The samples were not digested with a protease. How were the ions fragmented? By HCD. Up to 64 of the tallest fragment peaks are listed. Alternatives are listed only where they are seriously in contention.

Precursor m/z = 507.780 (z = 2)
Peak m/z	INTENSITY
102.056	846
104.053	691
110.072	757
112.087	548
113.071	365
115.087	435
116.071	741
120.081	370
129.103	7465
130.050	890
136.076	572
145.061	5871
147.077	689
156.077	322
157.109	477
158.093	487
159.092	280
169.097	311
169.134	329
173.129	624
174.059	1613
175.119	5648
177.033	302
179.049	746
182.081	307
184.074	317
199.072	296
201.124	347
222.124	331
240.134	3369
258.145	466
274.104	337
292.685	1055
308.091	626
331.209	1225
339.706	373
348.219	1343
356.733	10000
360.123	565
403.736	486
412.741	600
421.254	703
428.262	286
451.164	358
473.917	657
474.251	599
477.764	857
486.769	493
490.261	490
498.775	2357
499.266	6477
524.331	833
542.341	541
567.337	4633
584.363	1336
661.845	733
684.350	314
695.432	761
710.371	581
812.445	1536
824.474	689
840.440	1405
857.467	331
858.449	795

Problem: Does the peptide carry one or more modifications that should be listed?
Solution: Yes. Mods: acetylation on the N-terminus.

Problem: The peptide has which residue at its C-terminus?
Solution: R (arginine).

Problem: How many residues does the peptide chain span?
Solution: 8 residues long.

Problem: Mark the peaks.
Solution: y6^2+ 356.733 | p-17^2+ 499.266 | y1 175.119 | y5-17 567.337 | EK-18 internal 240.134 | p-18^2+ 498.775 | b1 174.059 | a7 812.445 | b7 840.440 | y6-17^2+ 348.219 | y5 584.363 | y3 331.209 | y5^2+ 292.685 | immonium E 102.056 | y6-17 695.432 | y7^2+ 421.254 | immonium M 104.053 | y7-17 824.474 | y7-17^2+ 412.741 | immonium R-17 112.087 | y1-17 158.093 | y1-18 157.109 | EK internal 258.145 | b5 684.350

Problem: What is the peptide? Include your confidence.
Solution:
- (ac)-MEKPRGVR	very strong

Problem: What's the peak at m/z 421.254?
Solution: m/z: 421.254 | Ion: y7^2+ | Description: the last 7 residues (EKPRGVR), charge 2+

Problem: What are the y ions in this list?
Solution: y1, y3, y5, y6 and y7.